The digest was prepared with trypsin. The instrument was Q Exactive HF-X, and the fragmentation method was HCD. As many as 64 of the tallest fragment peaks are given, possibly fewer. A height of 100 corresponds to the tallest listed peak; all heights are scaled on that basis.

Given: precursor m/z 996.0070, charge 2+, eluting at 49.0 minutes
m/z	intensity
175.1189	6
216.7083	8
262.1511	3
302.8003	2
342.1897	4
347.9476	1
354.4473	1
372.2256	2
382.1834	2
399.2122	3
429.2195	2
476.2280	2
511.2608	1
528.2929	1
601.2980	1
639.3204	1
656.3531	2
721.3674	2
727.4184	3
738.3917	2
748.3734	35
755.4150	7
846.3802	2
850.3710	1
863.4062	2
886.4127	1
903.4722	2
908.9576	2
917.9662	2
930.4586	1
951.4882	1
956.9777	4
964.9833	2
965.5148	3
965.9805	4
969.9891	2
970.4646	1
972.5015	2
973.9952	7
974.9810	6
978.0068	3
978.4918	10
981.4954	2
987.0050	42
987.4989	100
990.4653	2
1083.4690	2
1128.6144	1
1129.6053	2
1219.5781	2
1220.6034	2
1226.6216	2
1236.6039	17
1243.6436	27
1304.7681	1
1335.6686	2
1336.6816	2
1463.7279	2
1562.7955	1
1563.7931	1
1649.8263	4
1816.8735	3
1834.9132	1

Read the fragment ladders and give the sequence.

The precursor, m/z 996.0070 with charge state 2+, has neutral mass 1989.999 Da.

The y ions, taken from the C-terminus, build up from water plus a proton (19.018):
y1 175.1189: +156.1011 = R
y2 262.1511: +87.0322 = S
y3 399.2122: +137.0611 = H
y5 601.2980: +202.0858 = a gap that could be A + M, or C + V, or T + T
y6 748.3734: +147.0754 = F
y7 863.4062: +115.0328 = D
y? 1236.6039: +373.1977 = residues not identified by this step
y? 1335.6686: +99.0647 = V
y? 1463.7279: +128.0593 = Q
y? 1562.7955: +99.0676 = V
y? 1649.8263: +87.0308 = S
From the last y ion up to MH+: 341.18 = residues not identified by this step

With a proton (1.007) as the starting point, the b ladder from the N-terminus reads:
b? 342.1897: +341.1824 = residues not identified by this step
b? 429.2195: +87.0298 = S
b? 528.2929: +99.0734 = V
b? 656.3531: +128.0602 = Q
b? 755.4150: +99.0619 = V
b? 1128.6144: +373.1994 = residues not identified by this step
b? 1243.6436: +115.0292 = D

These singly charged ions give only part of the sequence: [341.1824]SVQV[373.1994]DF[202.0858]HSR.

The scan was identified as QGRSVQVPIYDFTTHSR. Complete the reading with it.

QGR accounts for the 341.1824 gap (calc. 341.181).
PIY accounts for the 373.1994 gap (calc. 373.200).
TT accounts for the 202.0858 gap (calc. 202.095).
The whole peptide comes to 1990.002 Da, against 1989.999 measured.

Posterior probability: 0.99
Peaks accounted for:
y1: 175.1189
y2: 262.1511
y3: 399.2122
y5: 601.2980
y6: 748.3734
y7: 863.4062
y10: 1236.6039
y11: 1335.6686
y12: 1463.7279
y13: 1562.7955
y14: 1649.8263
y15 2+: 903.4722
b3: 342.1897
b4: 429.2195
b5: 528.2929
b6: 656.3531
b7: 755.4150
b10: 1128.6144
b11: 1243.6436
b16: 1816.8735
b16 2+: 908.9576
y3-NH3: 382.1834
y7-NH3: 846.3802
y10-NH3: 1219.5781
b5-NH3: 511.2608
b6-NH3: 639.3204
b7-NH3: 738.3917
b11-NH3: 1226.6216
a7: 727.4184
precursor-H2O 2+: 987.0050
precursor-NH3 2+: 987.4989
y11 M+1: 1336.6816
y13 M+1: 1563.7931